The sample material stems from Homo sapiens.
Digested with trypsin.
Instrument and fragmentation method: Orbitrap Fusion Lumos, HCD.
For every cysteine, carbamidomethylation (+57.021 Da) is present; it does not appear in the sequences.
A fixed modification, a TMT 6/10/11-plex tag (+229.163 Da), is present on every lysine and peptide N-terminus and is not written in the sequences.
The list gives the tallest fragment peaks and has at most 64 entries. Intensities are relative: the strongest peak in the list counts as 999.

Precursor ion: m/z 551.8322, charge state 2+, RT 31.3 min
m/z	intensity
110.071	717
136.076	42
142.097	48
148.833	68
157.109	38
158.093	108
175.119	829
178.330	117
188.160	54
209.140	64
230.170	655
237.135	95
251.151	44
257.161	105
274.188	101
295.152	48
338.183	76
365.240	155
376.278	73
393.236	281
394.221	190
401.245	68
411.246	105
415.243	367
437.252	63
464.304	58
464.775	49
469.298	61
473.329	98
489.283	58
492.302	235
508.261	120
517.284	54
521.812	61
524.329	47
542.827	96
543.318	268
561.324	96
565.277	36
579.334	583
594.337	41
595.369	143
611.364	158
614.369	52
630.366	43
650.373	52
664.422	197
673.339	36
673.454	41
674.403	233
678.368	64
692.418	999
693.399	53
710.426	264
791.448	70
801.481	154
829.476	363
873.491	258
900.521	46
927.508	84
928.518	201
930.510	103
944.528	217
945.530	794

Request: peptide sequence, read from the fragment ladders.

Precursor (2+) at m/z 551.8322: neutral mass 1101.650 Da.

For the y series, read from the C-terminus and start from water plus a proton (19.018):
y1 175.119: +156.101 = R
y2 274.188: +99.069 = V
y3 411.246: +137.058 = H
y4 524.329: +113.083 = L/I
y5 611.364: +87.035 = S
y6 710.426: +99.062 = V
Last y -> MH+ (whole peptide): 392.23 = Y with the terminal +229.16

b series (read from the N-terminus; start 1.007, a proton):
b1 393.236: +392.229 = Y with the terminal +229.16
b2 492.302: +99.066 = V
b3 579.334: +87.032 = S
b4 692.418: +113.084 = L/I
b5 829.476: +137.058 = H
The whole peptide (MH+ - H2O) lies 255.17 above the last b ion, matching a gap, perhaps R + V

Result: YVSLHVR, 1101.650 Da (calculated). Note that the steps do not separate L from I.

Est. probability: 0.99
Peak assignments: y1 (175.12); y2 (274.19); y3 (411.25); y4 (524.33); y5 (611.36); y6 (710.43); b1 (393.24); b2 (492.30); b3 (579.33); b4 (692.42); b5 (829.48); b5²⁺ (415.24); b6²⁺ (464.78); y1-H2O (157.11); y1-NH3 (158.09); y2-NH3 (257.16); y3-NH3 (394.22); y5-NH3 (594.34); y6-NH3 (693.40); b3-H2O (561.32); b4-H2O (674.40); a1 (365.24); a2 (464.30); a4 (664.42); a5 (801.48); precursor-H2O²⁺ (542.83); precursor-NH3²⁺ (543.32); HV-CO internal (209.14); HV internal (237.14); LH internal (251.15); SLH internal (338.18); VSLH internal (437.25); imm H (110.07); imm Y (136.08); whole tag (230.17)